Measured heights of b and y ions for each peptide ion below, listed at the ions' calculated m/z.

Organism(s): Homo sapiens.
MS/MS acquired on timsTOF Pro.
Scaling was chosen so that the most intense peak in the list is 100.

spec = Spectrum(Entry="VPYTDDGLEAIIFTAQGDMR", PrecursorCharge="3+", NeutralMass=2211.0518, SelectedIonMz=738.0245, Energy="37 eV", mz_array=np.array([1287.65, 1174.56, 1061.48, 1038.50, 990.44, 925.42, 861.40, 778.35, 748.31, 691.29, 677.30, 606.27, 519.76, 478.21, 306.16, 303.64]), intensity_array=np.array([29, 36, 45, 38, 32, 80, 14, 63, 38, 43, 100, 31, 69, 37, 49, 66]), label=["b12", "b11", "b10", "y9", "b9", "y8", "b8", "y7", "b7", "b6", "y6", "y5", "y9^2", "y4", "y2", "y5^2"])

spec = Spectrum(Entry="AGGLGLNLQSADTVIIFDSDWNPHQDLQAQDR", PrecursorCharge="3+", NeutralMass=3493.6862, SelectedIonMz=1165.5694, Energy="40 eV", mz_array=np.array([1456.69, 1292.61, 1207.58, 986.43, 973.47, 912.90, 824.46, 730.38, 696.40, 469.28, 356.19, 290.15]), intensity_array=np.array([45, 58, 8, 100, 34, 73, 35, 48, 82, 80, 55, 75]), label=["y25^2", "y22^2", "y10", "y16^2", "y8", "y15^2", "b9", "y6", "b8", "b6", "b5", "y2"])

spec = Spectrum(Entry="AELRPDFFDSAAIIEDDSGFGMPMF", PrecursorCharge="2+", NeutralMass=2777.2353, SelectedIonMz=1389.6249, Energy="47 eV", mz_array=np.array([1546.79, 1458.63, 1345.54, 1320.62, 1232.46, 1091.52, 873.36, 829.42, 786.33, 729.31, 682.35, 582.24, 525.22, 394.18]), intensity_array=np.array([47, 61, 61, 48, 55, 61, 45, 47, 84, 65, 81, 28, 100, 83]), label=["b14", "y13", "y12", "b12", "y11", "b9", "y8", "b7", "y7", "y6", "b6", "y5", "y4", "y3"])